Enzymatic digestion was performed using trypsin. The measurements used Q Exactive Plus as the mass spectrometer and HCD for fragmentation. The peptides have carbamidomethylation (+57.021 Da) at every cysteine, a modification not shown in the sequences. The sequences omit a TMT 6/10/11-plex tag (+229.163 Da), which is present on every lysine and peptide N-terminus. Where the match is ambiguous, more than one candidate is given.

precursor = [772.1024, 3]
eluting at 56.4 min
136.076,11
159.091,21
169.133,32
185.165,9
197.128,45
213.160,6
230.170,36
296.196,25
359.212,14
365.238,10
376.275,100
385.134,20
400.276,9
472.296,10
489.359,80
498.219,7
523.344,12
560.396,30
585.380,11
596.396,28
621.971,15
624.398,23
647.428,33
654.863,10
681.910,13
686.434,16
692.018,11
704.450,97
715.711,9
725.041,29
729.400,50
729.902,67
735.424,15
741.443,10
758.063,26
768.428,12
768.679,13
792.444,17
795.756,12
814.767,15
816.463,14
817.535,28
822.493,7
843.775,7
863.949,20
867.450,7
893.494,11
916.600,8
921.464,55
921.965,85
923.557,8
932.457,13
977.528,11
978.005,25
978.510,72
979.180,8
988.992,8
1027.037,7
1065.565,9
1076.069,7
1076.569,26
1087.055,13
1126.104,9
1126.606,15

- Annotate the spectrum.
  376.275 y1, 523.344 y2, 735.424 y4, 792.444 y5, 893.494 y6, 400.276 b2, 596.396 b4, 822.493 b6, 359.212 y4-H2O(2+), 159.091 immonium W, 230.170 whole tag

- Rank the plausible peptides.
  GIPVPETWQALTGPDFK (near certain)

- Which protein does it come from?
  ABC transporter substrate-binding protein (DQK91_01310, A0A6P1ZM45), residues 142 to 158.

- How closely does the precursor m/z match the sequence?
  With a calculated m/z of 772.0998, the error comes to +3.4 ppm.

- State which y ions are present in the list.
  y1, y2, y4, y5 and y6.

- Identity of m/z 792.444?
  Assignment for m/z 792.444: y5, i.e. the last 5 residues (GPDFK), charge 1+.